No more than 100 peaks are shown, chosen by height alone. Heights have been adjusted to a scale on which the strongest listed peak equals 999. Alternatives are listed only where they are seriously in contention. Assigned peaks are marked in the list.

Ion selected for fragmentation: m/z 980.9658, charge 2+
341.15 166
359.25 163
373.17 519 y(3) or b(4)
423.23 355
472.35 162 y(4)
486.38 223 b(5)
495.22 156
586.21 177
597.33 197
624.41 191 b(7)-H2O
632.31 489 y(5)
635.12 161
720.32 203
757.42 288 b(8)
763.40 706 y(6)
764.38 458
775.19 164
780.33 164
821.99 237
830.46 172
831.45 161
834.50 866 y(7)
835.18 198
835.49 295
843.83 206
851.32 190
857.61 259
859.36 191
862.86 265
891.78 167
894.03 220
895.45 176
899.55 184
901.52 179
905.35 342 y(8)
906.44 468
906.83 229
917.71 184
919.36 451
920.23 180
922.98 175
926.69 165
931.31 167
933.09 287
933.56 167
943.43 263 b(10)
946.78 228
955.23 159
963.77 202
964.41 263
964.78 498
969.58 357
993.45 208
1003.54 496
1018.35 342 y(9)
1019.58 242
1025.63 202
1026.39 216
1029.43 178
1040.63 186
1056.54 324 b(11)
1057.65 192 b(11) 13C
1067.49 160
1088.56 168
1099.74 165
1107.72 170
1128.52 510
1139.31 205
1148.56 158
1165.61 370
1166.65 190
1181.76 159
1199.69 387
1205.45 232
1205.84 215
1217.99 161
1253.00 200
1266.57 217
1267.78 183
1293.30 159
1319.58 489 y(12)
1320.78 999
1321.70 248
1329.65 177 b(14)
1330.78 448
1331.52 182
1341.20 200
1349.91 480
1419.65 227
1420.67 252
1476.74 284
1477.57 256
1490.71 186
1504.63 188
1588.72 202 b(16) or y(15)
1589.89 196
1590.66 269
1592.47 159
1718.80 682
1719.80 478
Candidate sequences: {"TAAELGVDGELAAMC(cam)VEPK": "99%"}
Calculated mass: 1959.9282 Da
Precursor error: -5.7 ppm
Share of listed intensity explained: 21%
Bonds covered: 9 of 18
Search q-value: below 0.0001
Protein match: AMP-dependent synthetase/ligase domain-containing protein (AB1Y20_002949, A0AB34JAL9)
Residues: 598-616
Protein's organism: Prymnesium parvum
Measured neutral mass: 1959.917 Da
Order not shown by the fragments: T1-L5, G6-V7, G9-E10, V16-K19

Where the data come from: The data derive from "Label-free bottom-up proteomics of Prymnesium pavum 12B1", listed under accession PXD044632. The sample originates from Prymnesium parvum. Recorded for this sample: strain: 12B1; material: lyophilized cell pellet; extract: tryptic peptides (urea/SDS lysate). The sample was digested using trypsin. Acquisition: CID on Orbitrap Fusion. Low-resolution MS/MS; allow 0.5 m/z on fragment masses.